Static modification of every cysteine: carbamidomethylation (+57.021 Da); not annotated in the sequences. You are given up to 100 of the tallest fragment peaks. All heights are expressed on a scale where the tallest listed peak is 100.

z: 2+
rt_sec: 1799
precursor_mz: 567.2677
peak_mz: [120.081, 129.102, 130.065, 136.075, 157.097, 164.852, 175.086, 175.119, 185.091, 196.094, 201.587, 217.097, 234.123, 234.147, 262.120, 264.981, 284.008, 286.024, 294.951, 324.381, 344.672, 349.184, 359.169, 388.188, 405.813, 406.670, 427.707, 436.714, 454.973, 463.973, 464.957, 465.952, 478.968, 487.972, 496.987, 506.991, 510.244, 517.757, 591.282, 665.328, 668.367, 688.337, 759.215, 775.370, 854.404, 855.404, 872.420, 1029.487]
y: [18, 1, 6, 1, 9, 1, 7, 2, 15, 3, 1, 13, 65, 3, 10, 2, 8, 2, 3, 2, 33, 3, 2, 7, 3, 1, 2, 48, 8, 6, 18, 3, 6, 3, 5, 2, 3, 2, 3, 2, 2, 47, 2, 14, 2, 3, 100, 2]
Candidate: NFPSPNQSSR, secure
Molecular formula: C47H72N16O17
Monoisotopic mass: 1132.5261 Da
Error: -4.7 ppm
Backbone bonds with an ion: 7 of 9
Organism: Homo sapiens
Matched peaks: 872.420: y8; 234.123: a2; 436.714: y8++; 688.337: y6; 344.672: y6++; 120.081: imm F; 185.091: internal PS; 775.370: y7; 262.120: b2; 157.097: internal PS-CO; 388.188: y7++; 591.282: y5; 349.184: y3; 510.244: y9++; 359.169: b3; 854.404: y8-H2O; 427.707: y8-H2O++; 175.119: y1

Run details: Sample source (organism): Homo sapiens. Fragmentation technique: HCD.